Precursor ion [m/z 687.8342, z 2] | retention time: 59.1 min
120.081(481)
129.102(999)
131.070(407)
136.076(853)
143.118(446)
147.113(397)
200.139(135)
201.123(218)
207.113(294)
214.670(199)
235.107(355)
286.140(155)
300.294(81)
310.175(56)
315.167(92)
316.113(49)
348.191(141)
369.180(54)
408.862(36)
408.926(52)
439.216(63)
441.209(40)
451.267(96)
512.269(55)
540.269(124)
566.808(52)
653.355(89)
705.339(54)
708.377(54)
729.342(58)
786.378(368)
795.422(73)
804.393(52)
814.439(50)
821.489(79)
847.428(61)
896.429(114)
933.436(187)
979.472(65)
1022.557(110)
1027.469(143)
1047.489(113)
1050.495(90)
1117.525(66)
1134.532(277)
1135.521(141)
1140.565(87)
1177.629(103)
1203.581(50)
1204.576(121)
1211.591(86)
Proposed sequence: YALMNELTYEK
Posterior probability: 0.98
PTMs: none; Bonds covered: 8 of 10; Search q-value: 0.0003; Protein: Pre-mRNA-splicing helicase BRR2, putative (PF3D7_0422500, Q8IFP1); Residues: 1022-1032; Neutral mass: 1373.654 Da; Order not fixed by the main ion series: N5-E6, Y9-E10
Peak identities:
ion	m/z
y1	147.11
y3	439.22
y4	540.27
y5	653.36
y7	896.43
y8	1027.47
y9	1140.57
y10	1211.59
b2	235.11
b3	348.19
y1-H2O	129.10
a2	207.11
imm Y	136.08

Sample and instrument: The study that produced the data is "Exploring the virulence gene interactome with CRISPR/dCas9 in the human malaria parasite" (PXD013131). Source organism: Plasmodium falciparum 3D7. The study identifies proteins associated with var virulence gene regulatory elements in Plasmodium falciparum by targeting a tagged, catalytically inactive Cas9 to var promoters or introns, cross-linking, and immunoprecipitating chromatin for label-free proteomics. A non-targeted dCas9 strain served as background control, with replicate immunoprecipitations per strain. Sample conditions: strain: 3D7. The protease used was trypsin. Spectra were recorded on Q Exactive HF-X using HCD fragmentation.